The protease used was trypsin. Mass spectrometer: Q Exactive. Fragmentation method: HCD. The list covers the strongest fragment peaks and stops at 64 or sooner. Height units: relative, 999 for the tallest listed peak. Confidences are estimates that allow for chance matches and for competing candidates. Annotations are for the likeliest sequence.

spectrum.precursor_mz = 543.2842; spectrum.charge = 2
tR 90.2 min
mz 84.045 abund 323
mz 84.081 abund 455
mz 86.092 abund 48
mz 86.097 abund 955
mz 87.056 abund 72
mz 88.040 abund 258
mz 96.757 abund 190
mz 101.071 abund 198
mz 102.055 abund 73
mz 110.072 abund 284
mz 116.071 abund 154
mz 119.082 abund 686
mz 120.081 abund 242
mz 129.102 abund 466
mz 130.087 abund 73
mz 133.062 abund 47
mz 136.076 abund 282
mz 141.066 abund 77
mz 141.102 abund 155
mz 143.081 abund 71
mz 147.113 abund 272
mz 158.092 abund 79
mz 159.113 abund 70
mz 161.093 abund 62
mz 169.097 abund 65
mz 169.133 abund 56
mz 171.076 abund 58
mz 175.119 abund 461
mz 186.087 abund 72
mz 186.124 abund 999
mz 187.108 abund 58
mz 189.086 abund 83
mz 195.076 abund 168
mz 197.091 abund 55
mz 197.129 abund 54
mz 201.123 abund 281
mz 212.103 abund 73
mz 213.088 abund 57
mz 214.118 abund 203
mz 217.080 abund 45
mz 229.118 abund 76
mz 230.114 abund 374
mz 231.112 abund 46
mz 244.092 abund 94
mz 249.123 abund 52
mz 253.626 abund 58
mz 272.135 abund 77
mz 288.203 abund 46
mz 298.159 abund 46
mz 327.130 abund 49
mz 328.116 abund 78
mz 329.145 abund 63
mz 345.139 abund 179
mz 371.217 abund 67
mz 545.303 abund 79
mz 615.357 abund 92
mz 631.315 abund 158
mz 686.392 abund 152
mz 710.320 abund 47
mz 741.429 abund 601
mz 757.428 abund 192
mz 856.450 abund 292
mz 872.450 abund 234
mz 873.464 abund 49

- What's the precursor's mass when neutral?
  1084.554 Da = 2 × (m/z − 1.00728).

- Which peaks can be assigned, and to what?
  - imm E-H2O, 84.045
- imm L/I, 86.097
- imm D, 88.040
- imm Q, 101.071
- imm E, 102.055
- y1-NH3, 158.092
- y1, 175.119
- b2-H2O, 212.103
- b2-NH3, 213.088
- b2, 230.114
- y2, 288.203
- b3-H2O, 327.130
- b3-NH3, 328.116
- b3, 345.139
- y6^2+, 371.217
- y4, 545.303
- y6, 741.429
- y7, 856.450

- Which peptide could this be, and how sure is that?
  TQDPVEQLR (95%)

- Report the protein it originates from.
  EF-hand domain-containing protein (TRIADDRAFT_28500, B3S3S6, Trichoplax adhaerens), residues 22 to 30.

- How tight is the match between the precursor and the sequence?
  Since the calculated m/z is 543.2829, the error works out to +2.4 ppm.